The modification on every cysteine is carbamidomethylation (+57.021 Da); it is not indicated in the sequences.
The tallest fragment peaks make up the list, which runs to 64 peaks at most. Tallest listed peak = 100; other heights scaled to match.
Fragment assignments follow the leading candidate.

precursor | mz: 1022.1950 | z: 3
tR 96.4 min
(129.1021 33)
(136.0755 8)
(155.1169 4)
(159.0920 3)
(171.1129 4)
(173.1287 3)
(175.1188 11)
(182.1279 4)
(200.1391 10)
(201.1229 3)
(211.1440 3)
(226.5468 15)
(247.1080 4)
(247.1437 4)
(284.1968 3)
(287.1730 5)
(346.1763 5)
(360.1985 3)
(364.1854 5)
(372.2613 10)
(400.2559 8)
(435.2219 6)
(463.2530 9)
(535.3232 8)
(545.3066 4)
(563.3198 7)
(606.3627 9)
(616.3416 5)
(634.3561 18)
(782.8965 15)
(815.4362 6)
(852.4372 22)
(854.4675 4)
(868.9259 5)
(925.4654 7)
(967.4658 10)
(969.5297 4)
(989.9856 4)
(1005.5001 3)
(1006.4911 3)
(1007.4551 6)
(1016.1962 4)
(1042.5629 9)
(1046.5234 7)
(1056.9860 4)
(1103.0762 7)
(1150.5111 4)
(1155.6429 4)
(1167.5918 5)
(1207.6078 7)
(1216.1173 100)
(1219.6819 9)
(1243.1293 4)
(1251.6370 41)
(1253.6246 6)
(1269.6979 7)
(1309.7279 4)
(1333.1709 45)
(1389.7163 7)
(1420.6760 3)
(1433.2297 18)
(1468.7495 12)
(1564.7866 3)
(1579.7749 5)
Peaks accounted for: 175.1188 = y1, 852.4372 = y7, 967.4658 = y8, 1564.7866 = y13, 782.8965 = y13++, 868.9259 = y15++, 925.4654 = y16++, 989.9856 = y17++, 1046.5234 = y18++, 1103.0762 = y19++, 1167.5918 = y20++, 1216.1173 = y21++, 1251.6370 = y22++, 1333.1709 = y23++, 1389.7163 = y24++, 1433.2297 = y25++, 1468.7495 = y26++, 200.1391 = b2, 287.1730 = b3, 400.2559 = b4, 563.3198 = b5, 634.3561 = b6, 1207.6078 = y21-NH3++, 1243.1293 = y22-NH3++, 182.1279 = b2-H2O, 545.3066 = b5-H2O, 616.3416 = b6-H2O, 372.2613 = a4, 535.3232 = a5, 606.3627 = a6, 1016.1962 = parent-H2O+++, 171.1129 = int IG, 173.1287 = int SI-CO, 201.1229 = int SI, 346.1763 = int SIY-H2O, 364.1854 = int SIY, 435.2219 = int ASIY, 136.0755 = imm. Y
Call: KASIYAPELIEIGDNVRIDDFCILSGR
Posterior probability: 0.99
Calculated mass: 3063.5699 Da; Taxon: Fervidobacterium pennivorans; Observed mass: 3063.563 Da; Stretches of unproven order: G13-D14, N15-D19, F21-G26
Probably co-isolated: LKEWVVVDPLSGGAGTSVNLNINEVIANR (3+), giving 360.1985 = y3, 815.4362 = y7, 1042.5629 = y9, 1155.6429 = y10, 1269.6979 = y11

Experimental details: Species sampled: Fervidobacterium pennivorans DSM 9078. Conditions of this sample: strain: DSM 9078; genome: CP003260. Protein digestion was performed with trypsin. Recorded on Orbitrap Exploris 480.